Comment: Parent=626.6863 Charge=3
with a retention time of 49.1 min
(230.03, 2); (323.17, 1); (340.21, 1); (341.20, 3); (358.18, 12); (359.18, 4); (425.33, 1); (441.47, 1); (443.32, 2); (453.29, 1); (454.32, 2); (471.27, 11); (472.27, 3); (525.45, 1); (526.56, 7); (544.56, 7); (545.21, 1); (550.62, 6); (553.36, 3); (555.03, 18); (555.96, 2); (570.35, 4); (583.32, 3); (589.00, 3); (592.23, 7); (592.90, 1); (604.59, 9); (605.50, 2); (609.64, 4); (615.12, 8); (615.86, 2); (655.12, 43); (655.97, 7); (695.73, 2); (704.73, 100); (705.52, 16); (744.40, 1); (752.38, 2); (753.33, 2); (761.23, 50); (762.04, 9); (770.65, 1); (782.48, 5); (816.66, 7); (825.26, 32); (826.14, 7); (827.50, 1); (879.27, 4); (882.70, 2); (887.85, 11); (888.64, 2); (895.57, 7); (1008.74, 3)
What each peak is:
230.03: b2+
341.20: b3-NH3+
358.18: b3+
359.18: b3+ isotope
454.32: b4-NH3+
471.27: b4+
472.27: b4+ isotope
526.56: y10++
553.36: b5-NH3+
555.03: y11++
570.35: b5+
604.59: y12++
655.12: y13++
704.73: y14++
761.23: y15++
825.26: y16++
882.70: y17++
First choice: NDQIVTVGGIHGTIINVK (prob. 99%)
Theoretical neutral mass: 1877.0371 Da
Error: +0.0 ppm
Backbone bonds with an ion: 8 of 17
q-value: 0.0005
Precursor neutral mass: 1877.037 Da
Residues the ladder does not order: G9-K18

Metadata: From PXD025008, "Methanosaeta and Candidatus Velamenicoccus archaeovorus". The digesting enzyme was trypsin. Recorded with CID fragmentation (instrument: LTQ Orbitrap Velos). Expect fragment mass errors of up to 0.5 m/z.